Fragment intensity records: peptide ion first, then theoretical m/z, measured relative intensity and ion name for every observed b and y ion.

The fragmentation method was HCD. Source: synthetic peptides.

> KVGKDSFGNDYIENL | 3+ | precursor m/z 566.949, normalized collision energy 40
1) (132.102, 59) (y1)
2) (228.171, 13) (b2)
3) (246.145, 25) (y2)
4) (285.192, 10) (b3)
5) (413.287, 10) (b4)
6) (467.243, 9) (b9++)
7) (524.757, 100) (b10++)
8) (528.314, 6) (b5)
9) (606.288, 14) (b11++)
10) (615.346, 5) (b6)
11) (762.414, 10) (b7)
12) (819.436, 10) (b8)
13) (933.479, 8) (b9)
14) (1048.506, 36) (b10)
15) (1211.569, 12) (b11)

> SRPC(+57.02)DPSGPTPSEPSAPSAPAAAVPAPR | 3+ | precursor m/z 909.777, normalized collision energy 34
1) (175.119, 8) (y1)
2) (244.140, 8) (b2)
3) (425.251, 6) (y9++)
4) (440.262, 35) (y4)
5) (477.709, 3) (b9++)
6) (528.232, 5) (b10++)
7) (539.330, 9) (y5)
8) (552.812, 11) (y12++)
9) (610.367, 11) (y6)
10) (616.251, 67) (b5)
11) (680.373, 4) (y15++)
12) (681.404, 14) (y7)
13) (684.796, 3) (b13++)
14) (713.304, 3) (b6)
15) (752.441, 10) (y8)
16) (800.336, 9) (b7)
17) (849.494, 86) (y9)
18) (857.357, 11) (b8)
19) (920.531, 12) (y10)
20) (1007.563, 15) (y11)
21) (1055.458, 31) (b10)
22) (1104.616, 100) (y12)
23) (1175.653, 10) (y13)
24) (1239.542, 5) (b12)
25) (1262.685, 9) (y14)
26) (1359.738, 34) (y15)
27) (1368.585, 28) (b13)
28) (1623.707, 5) (b16)

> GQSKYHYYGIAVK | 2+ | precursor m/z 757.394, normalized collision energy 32
1) (147.113, 100) (y1)
2) (186.087, 67) (b2)
3) (246.181, 70) (y2)
4) (273.119, 23) (b3)
5) (317.218, 63) (y3)
6) (351.172, 4) (b6++)
7) (401.214, 9) (b4)
8) (430.302, 9) (y4)
9) (432.704, 7) (b7++)
10) (475.758, 7) (y8++)
11) (487.324, 30) (y5)
12) (514.235, 6) (b8++)
13) (542.746, 45) (b9++)
14) (557.290, 9) (y9++)
15) (564.278, 38) (b5)
16) (599.288, 30) (b10++)
17) (621.338, 24) (y10++)
18) (634.807, 46) (b11++)
19) (650.387, 40) (y6)
20) (664.854, 35) (y11++)
21) (684.341, 12) (b12++)
22) (701.337, 29) (b6)
23) (813.451, 45) (y7)
24) (864.400, 26) (b7)
25) (950.509, 62) (y8)
26) (1027.463, 14) (b8)
27) (1084.485, 25) (b9)
28) (1113.573, 54) (y9)
29) (1197.569, 24) (b10)
30) (1241.668, 11) (y10)
31) (1268.606, 40) (b11)
32) (1328.700, 18) (y11)
33) (1367.674, 18) (b12)

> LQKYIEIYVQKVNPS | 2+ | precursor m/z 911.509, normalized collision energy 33
1) (203.103, 100) (y2)
2) (242.150, 76) (b2)
3) (317.146, 22) (y3)
4) (370.245, 15) (b3)
5) (533.308, 58) (b4)
6) (544.309, 19) (y5)
7) (646.392, 22) (b5)
8) (672.367, 10) (y6)
9) (771.436, 9) (y7)
10) (775.435, 19) (b6)
11) (790.938, 5) (y13++)
12) (810.461, 10) (b13++)
13) (888.519, 19) (b7)
14) (934.499, 14) (y8)
15) (1051.582, 12) (b8)
16) (1150.651, 8) (b9)
17) (1176.626, 7) (y10)
18) (1278.709, 7) (b10)
19) (1452.773, 8) (y12)
20) (1505.873, 7) (b12)

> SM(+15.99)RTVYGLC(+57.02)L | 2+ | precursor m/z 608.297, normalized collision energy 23
1) (132.102, 5) (y1)
2) (235.075, 1) (b2)
3) (292.133, 90) (y2)
4) (391.176, 2) (b3)
5) (405.217, 3) (y3)
6) (406.192, 2) (b7++)
7) (462.238, 5) (y4)
8) (462.734, 16) (b8++)
9) (492.223, 2) (b4)
10) (542.749, 24) (b9++)
11) (591.292, 17) (b5)
12) (625.301, 11) (y5)
13) (724.370, 1) (y6)
14) (754.355, 23) (b6)
15) (811.377, 12) (b7)
16) (825.417, 1) (y7)
17) (924.461, 100) (b8)
18) (981.519, 2) (y8)
19) (1084.491, 7) (b9)

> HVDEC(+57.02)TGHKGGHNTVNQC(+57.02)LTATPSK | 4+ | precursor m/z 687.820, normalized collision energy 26
1) (237.135, 15) (b2)
2) (331.198, 51) (y3)
3) (432.245, 10) (y4)
4) (510.888, 100) (b14+++)
5) (543.911, 76) (b15+++)
6) (560.277, 34) (y10++)
7) (581.925, 61) (b16+++)
8) (604.330, 32) (y6)
9) (624.612, 61) (b17+++)
10) (658.283, 12) (b12++)
11) (677.955, 25) (b18+++)
12) (715.650, 16) (b19+++)
13) (717.414, 36) (y7)
14) (806.694, 18) (b22+++)
15) (815.363, 17) (b15++)
16) (838.048, 45) (y23+++)
17) (871.071, 36) (y24+++)
18) (872.384, 18) (b16++)
19) (877.445, 41) (y8)
20) (1005.503, 16) (y9)
21) (1119.546, 75) (y10)

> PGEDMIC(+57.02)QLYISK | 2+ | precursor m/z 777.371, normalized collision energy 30
1) (147.113, 48) (y1)
2) (155.081, 20) (b2)
3) (234.145, 100) (y2)
4) (284.124, 22) (b3)
5) (347.229, 46) (y3)
6) (399.151, 69) (b4)
7) (510.292, 51) (y4)
8) (530.192, 49) (b5)
9) (623.376, 17) (y5)
10) (643.276, 17) (b6)
11) (911.466, 92) (y7)
12) (931.365, 14) (b8)
13) (1024.550, 55) (y8)
14) (1044.449, 44) (b9)
15) (1155.590, 15) (y9)
16) (1207.512, 46) (b10)
17) (1270.617, 37) (y10)

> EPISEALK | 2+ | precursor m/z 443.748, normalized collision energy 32
1) (147.113, 20) (y1)
2) (227.103, 1) (b2)
3) (260.197, 16) (y2)
4) (274.158, 1) (y5++)
5) (330.700, 1) (y6++)
6) (331.234, 23) (y3)
7) (379.226, 8) (y7++)
8) (427.219, 1) (b4)
9) (460.277, 13) (y4)
10) (547.309, 100) (y5)
11) (627.298, 1) (b6)
12) (660.393, 34) (y6)
13) (757.445, 1) (y7)

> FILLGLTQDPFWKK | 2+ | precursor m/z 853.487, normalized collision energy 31
1) (147.113, 9) (y1)
2) (261.160, 100) (b2)
3) (275.208, 12) (y2)
4) (374.244, 53) (b3)
5) (461.287, 8) (y3)
6) (487.328, 6) (b4)
7) (544.349, 8) (b5)
8) (610.327, 5) (y10++)
9) (666.869, 12) (y11++)
10) (705.408, 52) (y5)
11) (723.411, 29) (y12++)
12) (820.435, 8) (y6)
13) (948.494, 12) (y7)
14) (1001.567, 7) (b9)
15) (1049.542, 29) (y8)
16) (1162.625, 13) (y9)
17) (1219.647, 45) (y10)
18) (1332.731, 17) (y11)
19) (1445.815, 10) (y12)

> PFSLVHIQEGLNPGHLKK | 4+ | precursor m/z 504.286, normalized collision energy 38
1) (147.113, 64) (y1)
2) (245.128, 47) (b2)
3) (263.179, 11) (y4++)
4) (275.208, 25) (y2)
5) (332.160, 22) (b3)
6) (340.216, 50) (y6++)
7) (341.190, 30) (b6++)
8) (388.292, 18) (y3)
9) (397.238, 9) (y7++)
10) (445.245, 22) (b4)
11) (445.258, 22) (y12+++)
12) (461.761, 27) (b8++)
13) (525.351, 19) (y4)
14) (526.282, 14) (b9++)
15) (544.313, 26) (b5)
16) (554.793, 23) (b10++)
17) (582.372, 31) (y5)
18) (668.356, 11) (b12++)
19) (679.425, 100) (y6)
20) (681.372, 26) (b6)
21) (735.912, 13) (y13++)
22) (793.468, 26) (y7)
23) (794.456, 20) (b7)
24) (1108.579, 16) (b10)
25) (1221.663, 13) (b11)

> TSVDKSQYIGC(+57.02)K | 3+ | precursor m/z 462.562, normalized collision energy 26
1) (147.113, 5) (y1)
2) (189.087, 25) (b2)
3) (288.155, 1) (b3)
4) (307.143, 2) (y2)
5) (320.660, 2) (y5++)
6) (364.165, 20) (y3)
7) (373.688, 1) (b7++)
8) (403.182, 1) (b4)
9) (455.219, 2) (b8++)
10) (477.249, 12) (y4)
11) (492.253, 15) (y8++)
12) (540.272, 1) (b10++)
13) (549.766, 42) (y9++)
14) (599.300, 100) (y10++)
15) (640.312, 11) (y5)
16) (642.816, 67) (y11++)
17) (746.368, 2) (b7)
18) (768.371, 3) (y6)
19) (855.403, 12) (y7)
20) (909.431, 3) (b8)
21) (983.498, 1) (y8)
22) (1098.525, 2) (y9)

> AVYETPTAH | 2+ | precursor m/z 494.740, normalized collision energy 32
1) (156.077, 76) (y1)
2) (171.113, 43) (b2)
3) (213.111, 2) (y4++)
4) (227.114, 28) (y2)
5) (263.635, 5) (y5++)
6) (328.156, 11) (y6++)
7) (328.162, 11) (y3)
8) (334.176, 6) (b3)
9) (409.688, 4) (y7++)
10) (425.214, 99) (y4)
11) (526.262, 100) (y5)
12) (655.305, 30) (y6)
13) (818.368, 72) (y7)

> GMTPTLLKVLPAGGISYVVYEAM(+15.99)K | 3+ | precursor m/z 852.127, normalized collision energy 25
1) (147.113, 9) (y1)
2) (189.069, 29) (b2)
3) (290.117, 29) (b3)
4) (294.148, 9) (y2)
5) (365.185, 19) (y3)
6) (428.218, 4) (y7++)
7) (494.228, 30) (y4)
8) (509.749, 4) (y8++)
9) (553.265, 6) (y9++)
10) (601.301, 7) (b6)
11) (611.865, 4) (b12++)
12) (640.376, 4) (b13++)
13) (657.291, 71) (y5)
14) (668.886, 39) (b14++)
15) (714.385, 10) (b7)
16) (725.429, 20) (b15++)
17) (750.874, 68) (y14++)
18) (756.360, 100) (y6)
19) (768.945, 24) (b16++)
20) (807.416, 5) (y15++)
21) (842.480, 12) (b8)
22) (850.476, 14) (b17++)
23) (855.428, 82) (y7)
24) (900.010, 21) (b18++)
25) (920.997, 8) (y17++)
26) (941.549, 14) (b9)
27) (949.545, 7) (b19++)
28) (977.540, 8) (y18++)
29) (1018.491, 50) (y8)
30) (1054.633, 56) (b10)
31) (1105.523, 94) (y9)
32) (1133.132, 40) (y21++)
33) (1222.723, 6) (b12)
34) (1279.744, 6) (b13)
35) (1332.650, 10) (y12)
36) (1336.766, 21) (b14)
37) (1403.688, 5) (y13)
38) (1449.850, 8) (b15)
39) (1500.740, 17) (y14)